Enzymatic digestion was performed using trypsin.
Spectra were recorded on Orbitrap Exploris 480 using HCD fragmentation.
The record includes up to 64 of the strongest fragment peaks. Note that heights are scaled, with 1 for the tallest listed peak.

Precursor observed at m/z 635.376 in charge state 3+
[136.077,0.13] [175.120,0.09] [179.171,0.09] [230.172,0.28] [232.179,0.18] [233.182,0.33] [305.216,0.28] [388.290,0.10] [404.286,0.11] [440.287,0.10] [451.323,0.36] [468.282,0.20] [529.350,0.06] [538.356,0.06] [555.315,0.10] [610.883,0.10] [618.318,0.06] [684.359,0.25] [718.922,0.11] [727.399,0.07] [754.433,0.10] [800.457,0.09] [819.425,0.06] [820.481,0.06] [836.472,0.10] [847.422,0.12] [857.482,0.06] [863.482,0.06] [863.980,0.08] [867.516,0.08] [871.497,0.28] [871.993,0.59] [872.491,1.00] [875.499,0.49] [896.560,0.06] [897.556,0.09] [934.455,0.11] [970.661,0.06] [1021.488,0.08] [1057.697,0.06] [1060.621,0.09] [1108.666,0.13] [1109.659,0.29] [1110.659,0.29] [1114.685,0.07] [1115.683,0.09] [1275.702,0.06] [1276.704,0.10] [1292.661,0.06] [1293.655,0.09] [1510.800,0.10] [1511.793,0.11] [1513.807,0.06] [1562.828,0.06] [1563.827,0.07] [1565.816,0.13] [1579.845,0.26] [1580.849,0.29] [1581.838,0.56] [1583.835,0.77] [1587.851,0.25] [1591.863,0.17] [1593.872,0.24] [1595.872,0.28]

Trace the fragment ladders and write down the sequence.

Precursor m/z = 635.376, charge = 3+, neutral mass = 1903.106 Da.

y-ion ladder, read starting at the C-terminus, from H2O plus a proton (19.018):
y1 451.323: +432.305 = K(+304.21)
y3 970.661: +519.338 = a gap that could be K(+304.21) + S
y4 1057.697: +87.036 = S
MH+ - last y ion: 846.42 = a stretch that the mass alone does not identify

The b ions, taken from the N-terminus, build up from a proton (1.007):
b1 468.282: +467.275 = Y with the terminal +304.21
b2 555.315: +87.033 = S
b3 684.359: +129.044 = E
b4 847.422: +163.063 = Y
b5 934.455: +87.033 = S
b6 1021.488: +87.033 = S
Step from the final b ion to the whole peptide (MH+ - H2O): 864.61 = tentatively K(+304.21) + K(+304.21)

The complement of y 451.323 lies 432.31 from b 1021.488: K(+304.21)

The peptide in the match is [TMTpro]-YSEYSSK[TMTpro]K[TMTpro], at 1903.087 Da by calculation.

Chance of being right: 0.99
Peaks accounted for: 136.077 -> imm. Y, 305.216 -> cleaved tag, 440.287 -> a1, 451.323 -> y1, 468.282 -> b1, 529.350 -> y4(2+), 555.315 -> b2, 610.883 -> y5(2+), 684.359 -> b3, 718.922 -> y7(2+), 727.399 -> b7(2+), 819.425 -> a4, 847.422 -> b4, 934.455 -> b5, 970.661 -> y3, 1021.488 -> b6, 1057.697 -> y4